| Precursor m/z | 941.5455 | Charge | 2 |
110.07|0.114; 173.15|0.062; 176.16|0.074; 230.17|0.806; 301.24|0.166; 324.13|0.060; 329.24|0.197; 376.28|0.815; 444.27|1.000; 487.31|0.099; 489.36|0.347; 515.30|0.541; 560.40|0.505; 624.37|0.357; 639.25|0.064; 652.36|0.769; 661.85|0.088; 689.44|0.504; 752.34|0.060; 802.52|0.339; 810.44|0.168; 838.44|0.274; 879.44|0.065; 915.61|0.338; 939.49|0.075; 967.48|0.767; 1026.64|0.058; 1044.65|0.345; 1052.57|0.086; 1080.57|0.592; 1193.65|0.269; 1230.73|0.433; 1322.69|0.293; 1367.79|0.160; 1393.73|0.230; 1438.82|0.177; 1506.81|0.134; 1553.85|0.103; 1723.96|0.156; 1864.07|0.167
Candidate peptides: {"(tmt)-VDAHWELIEAIK(tmt)": "firm"}
PTMs: a TMT 6/10/11-plex tag on the N-terminus and a TMT 6/10/11-plex tag on K12; Molecular formula: C82[13C]8H142N18[15N]2O23; Monoisotopic mass: 1881.0766 Da; Bonds covered: 11 of 11; From protein: Probable tRNA-dihydrouridine synthase (dus, P67716); Position in protein: 182-193; Protein's organism: Staphylococcus aureus; Order not fixed by the main ion series: none
Annotated peaks: 110.07: H immonium | 230.17: cleaved tag | 301.24: a1 | 324.13: internal-DAH | 329.24: b1 | 376.28: y1 | 444.27: b2 | 487.31: a3 | 489.36: y2 | 515.30: b3 | 560.40: y3 | 624.37: a4 | 652.36: b4 | 661.85: b9(2+) | 689.44: y4 | 802.52: y5 | 810.44: a5 | 838.44: b5 | 915.61: y6 | 939.49: a6 | 967.48: b6 | 1026.64: y7-18 | 1044.65: y7 | 1052.57: a7 | 1080.57: b7 | 1193.65: b8 | 1230.73: y8 | 1322.69: b9 | 1367.79: y9 | 1393.73: b10 | 1438.82: y10 | 1506.81: b11 | 1553.85: y11

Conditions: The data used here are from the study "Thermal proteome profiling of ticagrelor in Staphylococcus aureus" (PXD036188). Species of origin: Staphylococcus aureus. Sample details: tmt mix: ticagrelor doses and temperatures (2D thermal proteome profiling). enzyme=trypsin. The measurements were made on Q Exactive.